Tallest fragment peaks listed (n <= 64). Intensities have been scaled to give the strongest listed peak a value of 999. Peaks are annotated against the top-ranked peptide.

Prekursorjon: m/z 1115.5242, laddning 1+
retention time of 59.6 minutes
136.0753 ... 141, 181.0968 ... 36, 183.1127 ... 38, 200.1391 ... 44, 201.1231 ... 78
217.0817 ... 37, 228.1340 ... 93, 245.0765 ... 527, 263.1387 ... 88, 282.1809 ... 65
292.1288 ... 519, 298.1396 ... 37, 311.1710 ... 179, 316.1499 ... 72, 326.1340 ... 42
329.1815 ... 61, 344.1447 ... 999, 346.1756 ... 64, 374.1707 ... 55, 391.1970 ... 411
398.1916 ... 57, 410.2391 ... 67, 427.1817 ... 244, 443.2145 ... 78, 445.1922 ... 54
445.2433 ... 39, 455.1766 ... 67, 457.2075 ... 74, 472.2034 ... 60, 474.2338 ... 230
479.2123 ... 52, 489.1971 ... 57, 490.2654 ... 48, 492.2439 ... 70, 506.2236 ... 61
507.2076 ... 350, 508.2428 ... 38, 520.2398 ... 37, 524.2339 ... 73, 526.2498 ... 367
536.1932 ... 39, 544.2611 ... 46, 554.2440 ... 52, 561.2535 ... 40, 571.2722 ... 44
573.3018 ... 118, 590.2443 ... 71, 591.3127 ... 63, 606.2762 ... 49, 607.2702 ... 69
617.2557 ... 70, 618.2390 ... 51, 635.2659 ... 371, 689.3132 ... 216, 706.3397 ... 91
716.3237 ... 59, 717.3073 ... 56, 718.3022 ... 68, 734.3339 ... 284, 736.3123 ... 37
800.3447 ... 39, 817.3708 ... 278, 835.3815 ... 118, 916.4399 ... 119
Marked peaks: 245.08: b2 | 344.14: b3 | 507.21: b4 | 635.27: b5 | 734.33: b6 | 835.38: b7 | 263.14: y2-18 | 591.31: y5-18 | 489.20: b4-18 | 617.26: b5-18 | 618.24: b5-17 | 716.32: b6-18 | 717.31: b6-17 | 817.37: b7-18 | 916.44: b8-18 | 217.08: a2 | 316.15: a3 | 479.21: a4 | 607.27: a5 | 706.34: a6 | 183.11: int VT-18 | 200.14: int QV-28 | 201.12: int VT | 228.13: int QV | 292.13: int YQ | 311.17: int QVT-18 | 329.18: int QVT | 391.20: int VYQ | 490.27: int VYQV | 492.24: int YQVT | 520.24: int EVYQ | 136.08: imm. Y
Candidates:
* DEVYQVTVY (very strong)
Modified residues: none
Monoisotopic mass: 1114.5183 Da
Mass error: -1.2 ppm
Matched intensity: 68%
Bond coverage: 6 of 8
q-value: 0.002
From protein: E3 ubiquitin-protein ligase Mdm2 (MDM2, Q00987)
Location: 273-281
Taxon: Homo sapiens
Neutral mass: 1114.517 Da
Order not fixed by the main ion series: D1-E2, V8-Y9

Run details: Species of origin: Homo sapiens. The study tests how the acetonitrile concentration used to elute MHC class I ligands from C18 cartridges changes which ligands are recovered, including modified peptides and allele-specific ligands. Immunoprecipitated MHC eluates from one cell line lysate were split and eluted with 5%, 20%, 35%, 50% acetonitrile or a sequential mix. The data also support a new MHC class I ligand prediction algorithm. Conditions of this sample: strain: LP-1; material: cell line MHC class I immunopeptides; extract: sequential acetonitrile elution (mix). No protease was used to prepare these peptides. Instrument: Q Exactive (fragmentation by HCD).